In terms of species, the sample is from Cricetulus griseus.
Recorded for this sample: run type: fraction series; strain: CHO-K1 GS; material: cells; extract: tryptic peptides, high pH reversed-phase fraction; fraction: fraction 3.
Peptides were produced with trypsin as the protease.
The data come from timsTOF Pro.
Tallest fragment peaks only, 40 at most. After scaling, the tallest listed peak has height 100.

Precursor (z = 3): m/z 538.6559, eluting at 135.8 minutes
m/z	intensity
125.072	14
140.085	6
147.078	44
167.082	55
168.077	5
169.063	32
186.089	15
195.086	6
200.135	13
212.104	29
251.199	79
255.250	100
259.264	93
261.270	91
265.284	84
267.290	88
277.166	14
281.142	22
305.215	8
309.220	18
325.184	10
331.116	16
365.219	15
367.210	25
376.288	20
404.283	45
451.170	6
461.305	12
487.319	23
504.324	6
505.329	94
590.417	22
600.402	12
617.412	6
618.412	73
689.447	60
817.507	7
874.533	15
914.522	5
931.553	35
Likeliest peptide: [+304.2071]-VTIAQGGVLPNIQ - very strong, 99%
PTMs: a TMTpro tag on the N-terminus; Formula: C66[13C]7H125N17[15N]2O21; Theoretical neutral mass: 1612.9473 Da; Cleavages seen: 8 of 12; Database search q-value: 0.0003; Measured neutral mass: 1612.946 Da; Order taken from the database: V8-I12
Assignments:
147.078 → y1
305.215 → tag ion
325.184 → int LPN
376.288 → a1
404.283 → b1
487.319 → b2-H2O
505.329 → b2
590.417 → a3
600.402 → b3-H2O
618.412 → b3
689.447 → b4
817.507 → b5
874.533 → b6
914.522 → b7-NH3
931.553 → b7